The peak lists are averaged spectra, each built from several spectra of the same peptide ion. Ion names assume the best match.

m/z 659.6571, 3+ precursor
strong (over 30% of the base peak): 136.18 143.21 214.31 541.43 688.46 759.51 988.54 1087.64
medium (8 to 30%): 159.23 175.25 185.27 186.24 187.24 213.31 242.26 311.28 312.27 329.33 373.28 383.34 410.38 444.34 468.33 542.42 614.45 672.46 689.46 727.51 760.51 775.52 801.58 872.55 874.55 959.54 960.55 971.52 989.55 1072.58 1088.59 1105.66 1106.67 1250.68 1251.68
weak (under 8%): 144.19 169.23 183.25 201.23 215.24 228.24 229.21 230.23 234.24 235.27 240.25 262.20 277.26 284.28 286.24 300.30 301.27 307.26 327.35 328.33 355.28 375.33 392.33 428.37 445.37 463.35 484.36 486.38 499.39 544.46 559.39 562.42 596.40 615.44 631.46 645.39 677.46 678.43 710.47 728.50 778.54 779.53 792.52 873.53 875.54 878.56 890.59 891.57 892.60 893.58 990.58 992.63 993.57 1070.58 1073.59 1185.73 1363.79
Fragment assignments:
228.24  b2
307.26  y2
375.33  b3
444.34  y3
445.37  y3 iso1
559.39  y4
645.39  b6
672.46  y5
775.52  b7-NH3
792.52  b7
801.58  y6
872.55  y7
873.53  y7 iso1
959.54  y8
960.55  y8 iso1
1072.58  y9
1073.59  y9 iso1
1087.64  b10-H2O
1088.59  b10-H2O iso1
1105.66  b10
1185.73  y10
Likeliest peptide: LNM(+15.99)GVNFLLSAEIDHC(+57.02)K (almost certain)
Mods: oxidation on M3 and carbamidomethylation on C16; Chemical formula: C85H137N23O27S2

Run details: Species: Zea mays. Fragmentation was carried out by HCD. Fragment tolerance: 0.5 m/z.